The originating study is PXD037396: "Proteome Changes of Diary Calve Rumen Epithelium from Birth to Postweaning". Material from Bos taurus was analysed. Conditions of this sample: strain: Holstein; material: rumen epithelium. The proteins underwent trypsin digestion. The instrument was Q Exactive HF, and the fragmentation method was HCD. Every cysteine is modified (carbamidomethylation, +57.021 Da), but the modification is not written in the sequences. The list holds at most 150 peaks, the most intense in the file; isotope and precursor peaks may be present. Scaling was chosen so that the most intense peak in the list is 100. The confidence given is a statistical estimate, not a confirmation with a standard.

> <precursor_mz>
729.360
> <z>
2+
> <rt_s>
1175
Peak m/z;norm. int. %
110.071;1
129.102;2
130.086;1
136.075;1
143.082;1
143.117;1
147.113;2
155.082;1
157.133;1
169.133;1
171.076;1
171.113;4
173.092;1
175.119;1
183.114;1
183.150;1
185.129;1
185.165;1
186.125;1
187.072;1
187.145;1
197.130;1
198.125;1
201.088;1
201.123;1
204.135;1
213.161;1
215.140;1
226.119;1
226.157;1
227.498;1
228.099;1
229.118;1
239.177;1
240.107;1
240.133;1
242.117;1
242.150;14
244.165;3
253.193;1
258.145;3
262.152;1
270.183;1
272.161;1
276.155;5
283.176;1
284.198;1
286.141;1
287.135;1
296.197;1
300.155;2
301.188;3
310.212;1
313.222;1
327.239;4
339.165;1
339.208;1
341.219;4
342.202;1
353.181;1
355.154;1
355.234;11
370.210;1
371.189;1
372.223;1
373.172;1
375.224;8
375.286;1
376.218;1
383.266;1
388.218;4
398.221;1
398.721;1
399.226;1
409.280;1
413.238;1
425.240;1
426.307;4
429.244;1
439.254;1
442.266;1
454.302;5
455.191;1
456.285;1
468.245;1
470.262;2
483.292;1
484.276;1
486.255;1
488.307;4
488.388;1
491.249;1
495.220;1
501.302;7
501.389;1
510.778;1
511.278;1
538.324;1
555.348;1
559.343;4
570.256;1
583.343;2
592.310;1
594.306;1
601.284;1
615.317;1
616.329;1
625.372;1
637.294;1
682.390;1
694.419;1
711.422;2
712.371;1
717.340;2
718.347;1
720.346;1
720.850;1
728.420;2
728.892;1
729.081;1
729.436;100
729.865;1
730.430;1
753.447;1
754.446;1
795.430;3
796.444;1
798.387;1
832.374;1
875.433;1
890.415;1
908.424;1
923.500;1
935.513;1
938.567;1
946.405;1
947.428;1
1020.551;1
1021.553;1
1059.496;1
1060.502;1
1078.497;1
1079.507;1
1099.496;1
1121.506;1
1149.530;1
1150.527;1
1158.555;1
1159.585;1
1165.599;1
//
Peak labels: 147.11: y1, 276.16: y2, 491.25: y4, 717.34: y6, 832.37: y7, 946.41: y8, 1059.50: y9, 1158.56: y10, 171.11: b2, 300.16: b3, 129.10: y1-H2O, 130.09: y1-NH3, 258.15: y2-H2O, 143.12: a2, 272.16: a3, 720.85: precursor-NH3^2, 718.35: y6 13C, 1060.50: y9 13C
Candidate: VAEVLNDPENTEK - firm, 99%
Calculated mass: 1456.7046 Da; Explained intensity: 10%; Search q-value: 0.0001; From protein: Kinesin light chain (KLC1, A0AAA9SC40); Residues: 506-518; Species: Bos taurus; Residues the ladder does not order: V1-A2, P8-E9, N10-T11